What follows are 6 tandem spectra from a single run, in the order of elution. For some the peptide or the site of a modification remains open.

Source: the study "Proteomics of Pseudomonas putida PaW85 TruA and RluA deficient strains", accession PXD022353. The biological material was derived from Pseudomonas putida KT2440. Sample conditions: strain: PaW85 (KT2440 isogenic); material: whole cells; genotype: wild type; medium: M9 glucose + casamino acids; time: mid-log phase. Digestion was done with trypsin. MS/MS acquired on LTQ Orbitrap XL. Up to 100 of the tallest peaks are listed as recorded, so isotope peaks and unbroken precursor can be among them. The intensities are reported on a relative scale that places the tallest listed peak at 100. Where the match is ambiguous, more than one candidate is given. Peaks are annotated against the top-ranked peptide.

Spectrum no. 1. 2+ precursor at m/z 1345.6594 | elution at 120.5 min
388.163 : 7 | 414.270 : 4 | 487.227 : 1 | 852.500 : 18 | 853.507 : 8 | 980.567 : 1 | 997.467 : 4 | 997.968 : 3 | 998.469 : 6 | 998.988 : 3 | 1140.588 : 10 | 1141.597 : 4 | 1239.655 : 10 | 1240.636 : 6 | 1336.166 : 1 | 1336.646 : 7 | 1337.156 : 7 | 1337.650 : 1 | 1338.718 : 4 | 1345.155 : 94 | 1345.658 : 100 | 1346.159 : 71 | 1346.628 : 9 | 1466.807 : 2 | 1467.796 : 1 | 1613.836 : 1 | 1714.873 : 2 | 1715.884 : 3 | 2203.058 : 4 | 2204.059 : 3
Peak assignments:
parent²⁺+i: 1345.66
parent²⁺: 1345.16
parent²⁺+2i: 1346.16
y8: 852.50
y11: 1140.59
y12: 1239.66
y8+i: 853.51
parent-NH3²⁺: 1336.65
b3: 388.16
parent-NH3²⁺+i: 1337.16
y4: 414.27
y11+i: 1141.60
y21: 2203.06
y13: 1338.72
y21+i: 2204.06
y16+i: 1715.88
y14: 1466.81
y16: 1714.87
y10: 980.57
y15: 1613.84
parent-NH3²⁺+2i: 1337.65
b4: 487.23
parent-H2O²⁺: 1336.17
Proposed sequence: VC(cam)QVSSGQETFQVVC(cam)GAPNARPGIK at M+1 [0.90]
Modifications: carbamidomethylation on C2 and carbamidomethylation on C15
Monoisotopic mass: 2688.3112 Da
Bond coverage: 11 of 24
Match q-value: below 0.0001
Stretches of unproven order: V1-Q3, S5-E9, G16-A17, P18-R21, P22-K25

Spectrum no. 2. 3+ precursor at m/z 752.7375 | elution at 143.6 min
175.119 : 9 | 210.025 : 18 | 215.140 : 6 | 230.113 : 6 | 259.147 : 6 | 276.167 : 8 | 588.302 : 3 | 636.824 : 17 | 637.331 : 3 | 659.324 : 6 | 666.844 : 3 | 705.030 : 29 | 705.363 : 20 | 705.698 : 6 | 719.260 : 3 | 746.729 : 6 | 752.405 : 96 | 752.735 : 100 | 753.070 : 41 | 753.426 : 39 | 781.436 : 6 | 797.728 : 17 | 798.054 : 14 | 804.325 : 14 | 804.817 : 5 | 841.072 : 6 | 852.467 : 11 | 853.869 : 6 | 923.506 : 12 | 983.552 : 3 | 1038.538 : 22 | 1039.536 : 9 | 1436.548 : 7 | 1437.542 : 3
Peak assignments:
parent³⁺+i: 752.74
parent³⁺: 752.41
parent³⁺+2i: 753.07
y9: 1038.54
y11²⁺: 636.82
y8: 923.51
y7: 852.47
y1: 175.12
y9+i: 1039.54
parent-NH3³⁺: 746.73
y6: 781.44
b9: 983.55
b12²⁺: 666.84
y11²⁺+i: 637.33
y10²⁺: 588.30
Proposed sequence: KADQAKVELPHDAAFFIAQR at M+1 [0.90]
Modifications: none
Monoisotopic mass: 2254.1859 Da
Bond coverage: 7 of 19
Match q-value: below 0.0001
Stretches of unproven order: K1-L9, F15-Q19

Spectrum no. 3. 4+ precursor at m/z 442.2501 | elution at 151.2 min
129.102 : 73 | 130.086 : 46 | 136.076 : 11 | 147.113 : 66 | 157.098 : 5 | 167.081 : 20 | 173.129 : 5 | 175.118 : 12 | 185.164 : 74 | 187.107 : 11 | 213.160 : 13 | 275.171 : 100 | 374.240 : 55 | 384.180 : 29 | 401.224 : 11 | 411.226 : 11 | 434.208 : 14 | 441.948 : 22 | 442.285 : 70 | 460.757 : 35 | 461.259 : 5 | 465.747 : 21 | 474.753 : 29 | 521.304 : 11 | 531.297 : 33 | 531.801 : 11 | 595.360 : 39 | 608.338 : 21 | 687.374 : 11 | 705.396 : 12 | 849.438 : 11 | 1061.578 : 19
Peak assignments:
y3: 275.17
a2: 185.16
y1-H2O: 129.10
y1: 147.11
y4: 374.24
y1-NH3: 130.09
b9²⁺: 531.30
b8²⁺: 474.75
y6: 608.34
b8-H2O²⁺: 465.75
b9: 1061.58
b2: 213.16
y7: 705.40
y5: 521.30
b7²⁺: 401.22
y7-H2O: 687.37
b9²⁺+i: 531.80
internal-VG: 157.10
Proposed sequence: VINIHHSFLPSFVGAK [0.99]
Modifications: none
Monoisotopic mass: 1764.9675 Da
Precursor error: +2.1 ppm
Bond coverage: 9 of 15
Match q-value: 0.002
Stretches of unproven order: V1-I2, N3-S7, G14-A15

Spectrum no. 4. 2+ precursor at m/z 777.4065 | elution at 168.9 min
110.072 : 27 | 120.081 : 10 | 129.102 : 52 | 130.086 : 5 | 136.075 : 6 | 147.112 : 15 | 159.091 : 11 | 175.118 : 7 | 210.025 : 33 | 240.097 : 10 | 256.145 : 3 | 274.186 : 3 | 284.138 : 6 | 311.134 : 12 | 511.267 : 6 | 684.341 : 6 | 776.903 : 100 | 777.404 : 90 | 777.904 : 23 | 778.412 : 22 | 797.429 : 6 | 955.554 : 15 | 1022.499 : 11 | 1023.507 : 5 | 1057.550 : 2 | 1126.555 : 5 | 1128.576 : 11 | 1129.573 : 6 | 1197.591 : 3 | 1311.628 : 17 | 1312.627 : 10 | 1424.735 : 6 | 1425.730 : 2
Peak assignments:
parent²⁺: 776.90
parent²⁺+i: 777.40
parent²⁺+2i: 777.90
parent²⁺+3i: 778.41
y11: 1311.63
imm F: 120.08
y11+i: 1312.63
y1: 175.12
y5: 684.34
y12: 1424.74
y6: 797.43
y9: 1126.56
y10: 1197.59
y12+i: 1425.73
Proposed sequence: KLNADDVLFSFQR at M+1 [0.99]
Modifications: none
Monoisotopic mass: 1551.8045 Da
Bond coverage: 7 of 12
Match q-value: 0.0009
Stretches of unproven order: D5-V7, F9-Q12

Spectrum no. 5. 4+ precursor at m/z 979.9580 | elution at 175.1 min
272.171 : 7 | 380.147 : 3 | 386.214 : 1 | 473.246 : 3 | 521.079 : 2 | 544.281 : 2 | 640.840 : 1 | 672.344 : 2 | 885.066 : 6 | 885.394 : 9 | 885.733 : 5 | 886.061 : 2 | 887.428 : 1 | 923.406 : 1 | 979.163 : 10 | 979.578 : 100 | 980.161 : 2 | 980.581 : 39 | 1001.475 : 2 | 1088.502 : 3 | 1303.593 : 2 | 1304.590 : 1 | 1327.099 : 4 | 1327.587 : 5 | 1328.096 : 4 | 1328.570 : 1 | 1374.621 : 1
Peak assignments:
y2: 272.17
b3: 380.15
y10: 1088.50
y4: 473.25
y12: 1303.59
y9: 1001.48
y6: 672.34
y5: 544.28
y8: 887.43
y12+i: 1304.59
y13: 1374.62
y3: 386.21
Proposed sequence: SYEVNFDGLVGPTHNYGGLSYGNVASQSNSQQASNPR at M+2 [0.80]

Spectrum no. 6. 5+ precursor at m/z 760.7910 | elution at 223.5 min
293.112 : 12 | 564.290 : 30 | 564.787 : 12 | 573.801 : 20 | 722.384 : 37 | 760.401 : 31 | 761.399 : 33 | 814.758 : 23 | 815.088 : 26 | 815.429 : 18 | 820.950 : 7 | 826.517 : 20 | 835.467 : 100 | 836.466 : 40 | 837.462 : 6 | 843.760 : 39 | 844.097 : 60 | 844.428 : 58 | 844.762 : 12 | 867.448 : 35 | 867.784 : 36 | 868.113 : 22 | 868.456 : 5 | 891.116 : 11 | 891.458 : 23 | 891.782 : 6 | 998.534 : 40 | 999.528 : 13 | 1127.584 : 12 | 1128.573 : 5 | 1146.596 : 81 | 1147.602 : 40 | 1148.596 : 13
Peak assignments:
b8: 835.47
y10: 1146.60
y23³⁺+i: 844.10
y23³⁺+2i: 844.43
b9: 998.53
y10+i: 1147.60
b8+i: 836.47
y23³⁺: 843.76
b7: 722.38
y24³⁺+i: 867.78
y24³⁺: 867.45
b10²⁺: 564.29
y22³⁺+i: 815.09
y25³⁺+i: 891.46
y22³⁺: 814.76
y24³⁺+2i: 868.11
y10²⁺: 573.80
y22³⁺+2i: 815.43
y10+2i: 1148.60
b10: 1127.58
internal-YE: 293.11
b10²⁺+i: 564.79
y23³⁺+3i: 844.76
y25³⁺: 891.12
b8+2i: 837.46
y10-H2O: 1128.57
Proposed sequence: ALLHASELYEAASGDEFAHLGIEVKPTLNLAQMMK at M+2 [0.60]